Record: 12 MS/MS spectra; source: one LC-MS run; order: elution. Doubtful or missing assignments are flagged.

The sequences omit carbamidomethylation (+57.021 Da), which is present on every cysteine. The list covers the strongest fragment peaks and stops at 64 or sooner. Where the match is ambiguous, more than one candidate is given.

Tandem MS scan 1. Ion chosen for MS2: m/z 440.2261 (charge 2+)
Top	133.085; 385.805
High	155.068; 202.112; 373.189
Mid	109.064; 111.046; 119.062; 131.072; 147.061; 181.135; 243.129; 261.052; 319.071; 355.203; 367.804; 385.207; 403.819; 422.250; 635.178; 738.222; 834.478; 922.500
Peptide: unassigned
Observed mass: 878.438 Da

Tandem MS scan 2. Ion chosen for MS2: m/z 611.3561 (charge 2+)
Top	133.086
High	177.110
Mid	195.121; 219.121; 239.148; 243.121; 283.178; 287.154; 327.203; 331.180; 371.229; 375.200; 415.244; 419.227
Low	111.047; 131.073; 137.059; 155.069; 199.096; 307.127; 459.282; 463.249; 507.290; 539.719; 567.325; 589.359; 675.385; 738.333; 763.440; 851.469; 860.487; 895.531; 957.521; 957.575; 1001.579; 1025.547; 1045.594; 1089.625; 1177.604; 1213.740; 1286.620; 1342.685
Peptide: no confident match
Observed mass: 1220.698 Da

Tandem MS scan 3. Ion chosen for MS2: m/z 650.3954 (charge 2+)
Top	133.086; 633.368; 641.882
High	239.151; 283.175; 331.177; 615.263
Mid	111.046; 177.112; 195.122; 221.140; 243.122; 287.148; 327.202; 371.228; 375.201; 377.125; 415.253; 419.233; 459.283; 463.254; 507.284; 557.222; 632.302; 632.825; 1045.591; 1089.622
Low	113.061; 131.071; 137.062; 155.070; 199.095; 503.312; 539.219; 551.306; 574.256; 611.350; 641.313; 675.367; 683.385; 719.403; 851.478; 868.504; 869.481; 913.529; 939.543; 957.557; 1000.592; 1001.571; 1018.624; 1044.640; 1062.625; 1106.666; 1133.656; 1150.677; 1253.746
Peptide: unassigned
Observed mass: 1298.776 Da

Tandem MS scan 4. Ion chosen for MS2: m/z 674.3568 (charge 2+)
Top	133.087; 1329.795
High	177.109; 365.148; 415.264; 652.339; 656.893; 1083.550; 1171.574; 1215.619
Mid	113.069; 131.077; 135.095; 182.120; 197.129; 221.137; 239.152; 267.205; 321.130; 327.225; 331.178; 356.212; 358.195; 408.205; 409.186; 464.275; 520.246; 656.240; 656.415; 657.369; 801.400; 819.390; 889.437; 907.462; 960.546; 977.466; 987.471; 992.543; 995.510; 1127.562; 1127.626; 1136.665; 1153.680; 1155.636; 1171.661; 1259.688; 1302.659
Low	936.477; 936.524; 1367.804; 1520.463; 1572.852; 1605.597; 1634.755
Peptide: not identified
Observed mass: 1346.699 Da

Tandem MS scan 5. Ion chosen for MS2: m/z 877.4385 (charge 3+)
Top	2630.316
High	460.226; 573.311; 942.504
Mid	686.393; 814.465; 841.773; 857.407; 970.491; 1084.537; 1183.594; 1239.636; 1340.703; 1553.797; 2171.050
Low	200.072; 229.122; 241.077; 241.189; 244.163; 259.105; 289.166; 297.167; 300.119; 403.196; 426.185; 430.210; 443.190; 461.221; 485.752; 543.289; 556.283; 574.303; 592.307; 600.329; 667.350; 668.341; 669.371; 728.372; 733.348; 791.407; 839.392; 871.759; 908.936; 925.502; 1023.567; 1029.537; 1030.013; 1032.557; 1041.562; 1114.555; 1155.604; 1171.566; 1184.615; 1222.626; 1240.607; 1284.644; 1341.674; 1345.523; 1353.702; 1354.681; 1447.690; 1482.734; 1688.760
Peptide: unknown
Observed mass: 2629.294 Da

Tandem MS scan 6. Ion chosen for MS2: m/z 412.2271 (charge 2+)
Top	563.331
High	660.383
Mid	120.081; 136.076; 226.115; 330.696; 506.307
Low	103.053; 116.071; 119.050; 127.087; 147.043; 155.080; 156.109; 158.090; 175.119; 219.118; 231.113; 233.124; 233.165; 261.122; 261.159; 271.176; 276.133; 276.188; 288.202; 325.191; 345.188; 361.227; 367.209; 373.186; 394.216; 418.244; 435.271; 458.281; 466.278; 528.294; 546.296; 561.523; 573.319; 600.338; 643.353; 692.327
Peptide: YPPPPPR
Probability: 65%
Observed mass: 822.440 Da
Assigned peaks: 136.076 is imm. Y; 158.090 is y1-NH3; 175.119 is y1; 261.122 is b2; 330.696 is y6 2+; 466.278 is y4; 563.331 is y5; 643.353 is y6-NH3; 660.383 is y6

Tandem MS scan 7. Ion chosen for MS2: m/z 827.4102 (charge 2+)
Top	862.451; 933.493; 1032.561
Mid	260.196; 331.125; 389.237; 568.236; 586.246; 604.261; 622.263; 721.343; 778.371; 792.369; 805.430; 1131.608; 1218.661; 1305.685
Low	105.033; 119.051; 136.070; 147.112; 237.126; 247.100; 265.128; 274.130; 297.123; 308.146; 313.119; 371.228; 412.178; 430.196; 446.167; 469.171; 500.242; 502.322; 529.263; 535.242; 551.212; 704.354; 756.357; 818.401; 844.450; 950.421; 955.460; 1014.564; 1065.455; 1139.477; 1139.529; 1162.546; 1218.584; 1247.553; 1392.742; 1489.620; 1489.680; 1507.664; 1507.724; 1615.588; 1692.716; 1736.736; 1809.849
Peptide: unassigned
Observed mass: 1652.806 Da

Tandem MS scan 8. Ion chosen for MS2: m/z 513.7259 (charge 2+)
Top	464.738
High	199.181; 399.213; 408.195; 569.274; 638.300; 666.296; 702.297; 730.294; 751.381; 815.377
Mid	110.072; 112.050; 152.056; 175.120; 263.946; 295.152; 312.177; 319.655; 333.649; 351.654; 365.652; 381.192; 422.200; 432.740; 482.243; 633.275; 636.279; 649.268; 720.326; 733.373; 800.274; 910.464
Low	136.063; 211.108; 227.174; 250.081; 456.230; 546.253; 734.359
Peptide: ILS[Phospho]SM[Oxidation]SHR
Probability: 95%
Calculated mass: 1025.4365 Da; Mass error: +0.7 ppm; Matched intensity: 53%; Observed mass: 1025.437 Da
Assigned peaks: 110.072 is imm. H; 175.120 is y1; 199.181 is a2; 227.174 is b2; 295.152 is y2-NH3; 312.177 is y2; 351.654 is y6-H3PO4 2+; 381.192 is y3-H2O; 399.213 is y3; 408.195 is y7-H3PO4 2+; 464.738 is precursor-H3PO4 2+; 482.243 is y4-CH4SO; 546.253 is y4; 569.274 is y5-CH4SO; 633.275 is y5; 702.297 is y6-H3PO4; 800.274 is y6; 815.377 is y7-H3PO4

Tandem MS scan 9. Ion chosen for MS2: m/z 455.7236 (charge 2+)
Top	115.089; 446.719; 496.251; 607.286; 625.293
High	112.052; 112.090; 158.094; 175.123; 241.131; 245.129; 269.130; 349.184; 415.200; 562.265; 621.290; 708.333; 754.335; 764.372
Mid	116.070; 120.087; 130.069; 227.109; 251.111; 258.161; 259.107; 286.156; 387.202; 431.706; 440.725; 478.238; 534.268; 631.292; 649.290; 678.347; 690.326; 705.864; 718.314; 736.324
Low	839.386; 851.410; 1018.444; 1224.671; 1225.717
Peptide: REESFSR
Probability: 95%
Calculated mass: 909.4304 Da; Mass error: +2.4 ppm; Matched intensity: 36%; Observed mass: 909.433 Da
Assigned peaks: 158.094 is y1-NH3; 387.202 is a3; 446.719 is precursor-H2O 2+; 478.238 is y4-H2O; 496.251 is y4; 607.286 is y5-H2O; 625.293 is y5; 649.290 is b5; 708.333 is a6; 718.314 is b6-H2O; 736.324 is b6; 754.335 is y6

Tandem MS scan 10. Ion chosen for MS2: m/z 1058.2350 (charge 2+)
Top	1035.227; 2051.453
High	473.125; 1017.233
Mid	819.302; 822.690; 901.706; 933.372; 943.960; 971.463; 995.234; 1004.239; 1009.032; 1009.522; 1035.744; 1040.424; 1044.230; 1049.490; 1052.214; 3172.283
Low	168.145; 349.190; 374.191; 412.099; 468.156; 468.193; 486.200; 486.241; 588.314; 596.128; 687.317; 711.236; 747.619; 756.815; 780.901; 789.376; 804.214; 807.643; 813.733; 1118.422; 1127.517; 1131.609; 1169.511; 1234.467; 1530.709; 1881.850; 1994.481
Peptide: unknown
Observed mass: 2114.455 Da

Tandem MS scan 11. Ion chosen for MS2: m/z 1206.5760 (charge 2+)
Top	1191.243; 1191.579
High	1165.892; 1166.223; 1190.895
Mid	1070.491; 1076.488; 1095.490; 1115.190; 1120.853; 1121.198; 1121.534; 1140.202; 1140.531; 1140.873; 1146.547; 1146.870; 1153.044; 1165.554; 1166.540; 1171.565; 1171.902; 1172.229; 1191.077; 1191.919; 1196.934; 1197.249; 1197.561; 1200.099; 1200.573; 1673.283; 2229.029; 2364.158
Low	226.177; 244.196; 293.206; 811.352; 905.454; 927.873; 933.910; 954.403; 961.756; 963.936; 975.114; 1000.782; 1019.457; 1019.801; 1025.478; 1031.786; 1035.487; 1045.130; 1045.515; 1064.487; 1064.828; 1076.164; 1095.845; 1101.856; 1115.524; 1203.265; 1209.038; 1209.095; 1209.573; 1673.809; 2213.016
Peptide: no confident match
Observed mass: 2411.137 Da

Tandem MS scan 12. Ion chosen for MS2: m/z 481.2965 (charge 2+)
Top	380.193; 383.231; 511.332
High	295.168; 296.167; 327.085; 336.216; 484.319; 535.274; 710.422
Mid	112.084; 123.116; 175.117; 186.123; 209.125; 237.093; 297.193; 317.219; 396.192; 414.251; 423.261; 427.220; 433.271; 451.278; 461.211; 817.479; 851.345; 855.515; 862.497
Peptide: not identified
Observed mass: 960.578 Da

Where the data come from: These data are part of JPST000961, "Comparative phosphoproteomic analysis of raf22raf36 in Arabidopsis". Taxonomy: Arabidopsis thaliana. Enzymatic digestion was performed using trypsin. The instrument used was TripleTOF 5600.